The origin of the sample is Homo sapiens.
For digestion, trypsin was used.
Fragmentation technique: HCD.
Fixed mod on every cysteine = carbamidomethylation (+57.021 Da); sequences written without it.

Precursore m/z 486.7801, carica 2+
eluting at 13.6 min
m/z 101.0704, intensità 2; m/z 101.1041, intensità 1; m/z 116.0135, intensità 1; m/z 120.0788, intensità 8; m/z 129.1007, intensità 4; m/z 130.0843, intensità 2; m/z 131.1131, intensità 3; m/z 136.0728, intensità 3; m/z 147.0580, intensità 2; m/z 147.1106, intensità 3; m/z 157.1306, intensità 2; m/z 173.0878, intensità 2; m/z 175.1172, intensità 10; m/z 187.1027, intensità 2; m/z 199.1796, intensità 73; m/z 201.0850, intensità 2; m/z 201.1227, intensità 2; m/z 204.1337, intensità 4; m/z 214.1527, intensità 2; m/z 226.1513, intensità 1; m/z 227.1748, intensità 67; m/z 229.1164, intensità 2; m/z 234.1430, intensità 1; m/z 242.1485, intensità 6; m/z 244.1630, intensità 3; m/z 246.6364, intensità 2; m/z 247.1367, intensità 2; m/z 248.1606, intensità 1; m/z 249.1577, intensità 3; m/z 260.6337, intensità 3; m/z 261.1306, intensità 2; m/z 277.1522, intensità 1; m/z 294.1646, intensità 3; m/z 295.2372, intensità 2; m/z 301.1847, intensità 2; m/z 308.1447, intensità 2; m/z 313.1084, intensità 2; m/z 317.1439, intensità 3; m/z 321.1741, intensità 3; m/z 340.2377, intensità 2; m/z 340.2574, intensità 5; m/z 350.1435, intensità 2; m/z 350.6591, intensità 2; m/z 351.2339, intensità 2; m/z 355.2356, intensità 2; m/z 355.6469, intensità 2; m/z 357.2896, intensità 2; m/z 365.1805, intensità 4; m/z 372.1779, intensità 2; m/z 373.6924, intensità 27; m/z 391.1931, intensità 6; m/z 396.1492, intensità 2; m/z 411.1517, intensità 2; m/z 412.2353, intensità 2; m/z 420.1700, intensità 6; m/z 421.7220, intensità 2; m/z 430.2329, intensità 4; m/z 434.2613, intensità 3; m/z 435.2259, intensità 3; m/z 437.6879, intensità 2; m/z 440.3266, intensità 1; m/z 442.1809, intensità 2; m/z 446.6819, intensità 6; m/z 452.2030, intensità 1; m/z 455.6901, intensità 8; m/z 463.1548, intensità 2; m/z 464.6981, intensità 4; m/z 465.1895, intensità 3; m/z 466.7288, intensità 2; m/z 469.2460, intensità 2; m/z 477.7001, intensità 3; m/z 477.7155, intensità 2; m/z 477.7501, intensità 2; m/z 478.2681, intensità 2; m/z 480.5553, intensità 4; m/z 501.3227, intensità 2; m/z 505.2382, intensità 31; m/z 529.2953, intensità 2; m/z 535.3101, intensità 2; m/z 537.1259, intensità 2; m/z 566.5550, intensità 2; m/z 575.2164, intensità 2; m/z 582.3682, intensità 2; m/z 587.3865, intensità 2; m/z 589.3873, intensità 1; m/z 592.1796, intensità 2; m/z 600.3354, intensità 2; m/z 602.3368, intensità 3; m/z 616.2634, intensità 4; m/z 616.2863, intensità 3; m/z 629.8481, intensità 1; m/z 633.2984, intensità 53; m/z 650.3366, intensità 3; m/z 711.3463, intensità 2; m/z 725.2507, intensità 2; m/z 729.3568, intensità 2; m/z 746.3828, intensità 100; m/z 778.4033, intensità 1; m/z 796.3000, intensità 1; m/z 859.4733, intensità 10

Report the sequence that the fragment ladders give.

With m/z 486.7801 and charge 2+, the precursor has a neutral mass of 971.546 Da.

y ions in order from the C-terminus, measured from water plus a proton (19.018):
y1 175.1172: +156.0994 = R
y3 391.1931: +216.0759 = a gap, perhaps D + T, or E + S
y4 505.2382: +114.0451 = N
y5 633.2984: +128.0602 = Q
y6 746.3828: +113.0844 = L/I
y7 859.4733: +113.0905 = L/I
The whole peptide (MH+) lies 113.08 above the last y ion, matching L/I

The b series goes from the N-terminus, and its starting value is a proton (1.007):
b2 227.1748: +226.1675 = maybe L/I + L/I
b3 340.2574: +113.0826 = L/I
b5 582.3682: +242.1108 = a gap, perhaps E + L/I, or N + Q
Delta mass, final b ion to full peptide (MH+ minus water): 372.17 = maybe W + W

Sequence with mass gaps: LLLQN[216.0759 Da]R. L stands for leucine or isoleucine, which have the same mass.

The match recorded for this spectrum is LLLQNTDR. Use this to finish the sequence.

216.0759: TD, 216.075 by calculation
Its calculated mass is 971.540 Da, and the precursor gives 971.546.

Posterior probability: 0.99
Assigned peaks: 175.12 [y1], 391.19 [y3], 505.24 [y4], 633.30 [y5], 746.38 [y6], 373.69 [y6²⁺], 859.47 [y7], 430.23 [y7²⁺], 227.17 [b2], 340.26 [b3], 582.37 [b5], 616.26 [y5-NH3], 308.14 [y5-H2O²⁺], 729.36 [y6-NH3], 365.18 [y6-NH3²⁺], 421.72 [y7-NH3²⁺], 199.18 [a2], 478.27 [precursor-NH3²⁺], 214.15 [int(LQ-CO)], 242.15 [int(LQ)], 355.24 [int(LLQ)], 101.07 [imm. Q]